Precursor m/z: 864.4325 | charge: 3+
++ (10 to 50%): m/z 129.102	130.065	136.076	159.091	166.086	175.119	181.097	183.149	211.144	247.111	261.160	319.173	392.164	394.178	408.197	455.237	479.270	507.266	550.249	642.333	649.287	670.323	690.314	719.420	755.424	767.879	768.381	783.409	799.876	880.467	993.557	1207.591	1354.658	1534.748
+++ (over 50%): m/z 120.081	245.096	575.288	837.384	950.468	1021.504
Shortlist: {"VM(+15.99)FLYIPLPM(+15.99)FWALFDQQGSR": 0.99}
Error: +0.2 ppm
Matched intensity: 87%
Bond coverage: 16 of 20
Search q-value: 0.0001
Precursor neutral mass: 2590.276 Da
Marked peaks: 175.119 y1 +R, 319.173 y3 +GS, 575.288 y5 +QQ, 690.314 y6 +D, 837.384 y7 +F, 950.468 y8 +L, 1021.504 y9 +A, 1207.591 y10 +W, 1354.658 y11 +F, 799.876 y13^2 +PM(+15.99), 247.111 b2 +VM(+15.99), 394.178 b3 +F, 507.266 b4 +L, 670.323 b5 +Y, 783.409 b6 +I, 880.467 b7 +P, 993.557 b8 +L, 1534.748 y13-CH4SO, 767.879 y13-CH4SO^2, 479.270 a4, 642.333 a5, 183.149 int(IP-CO), 211.144 int(IP), 245.096 int(PM(+15.99)), 261.160 int(FL), 392.164 int(PM(+15.99)F), 408.197 int(M(+15.99)FL), 120.081 imm. F, 136.076 imm. Y, 159.091 imm. W, 768.381 y13-CH4SO^2 13C

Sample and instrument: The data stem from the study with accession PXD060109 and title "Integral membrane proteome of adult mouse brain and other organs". Sample: Mus musculus. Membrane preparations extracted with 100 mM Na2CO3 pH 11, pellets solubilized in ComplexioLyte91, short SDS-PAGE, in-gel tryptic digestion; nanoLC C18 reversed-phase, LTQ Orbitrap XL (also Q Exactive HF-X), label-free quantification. Conditions of this sample: genotype: wild type; material: intestine; extract: integral membrane fraction (carbonate-extracted); time: adult. Digestion protease: trypsin.